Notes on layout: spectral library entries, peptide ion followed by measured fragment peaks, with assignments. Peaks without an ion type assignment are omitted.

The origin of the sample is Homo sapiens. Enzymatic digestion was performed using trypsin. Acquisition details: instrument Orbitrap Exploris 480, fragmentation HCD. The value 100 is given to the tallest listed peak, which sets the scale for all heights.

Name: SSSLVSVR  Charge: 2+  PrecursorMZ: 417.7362
'112.087','9' = immonium R-NH3
'147.076','47' = a2
'157.061','15' = b2-H2O
'158.092','18' = y1-NH3
'175.071','21' = b2
'175.118','100' = y1
'244.092','34' = b3-H2O
'361.219','49' = y3
'460.286','93' = y4
'660.402','71' = y6
Certainty: 0.99

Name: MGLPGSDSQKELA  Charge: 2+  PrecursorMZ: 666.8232
'161.074','9' = a2
'189.068','100' = b2
'203.138','23' = y2
'242.113','8' = PGS internal
'302.152','31' = b3
'357.138','26' = PGSD internal
'371.228','7' = KEL internal
'460.276','14' = y4
'507.246','12' = y10-H2O²⁺
'516.251','87' = y10²⁺
'572.227','21' = PGSDSQ internal
'877.422','10' = y8
'934.445','25' = y9
'1013.486','8' = y10-H2O
'1014.475','7' = y10-NH3
'1031.495','79' = y10
'1130.507','7' = b11
Certainty: 0.99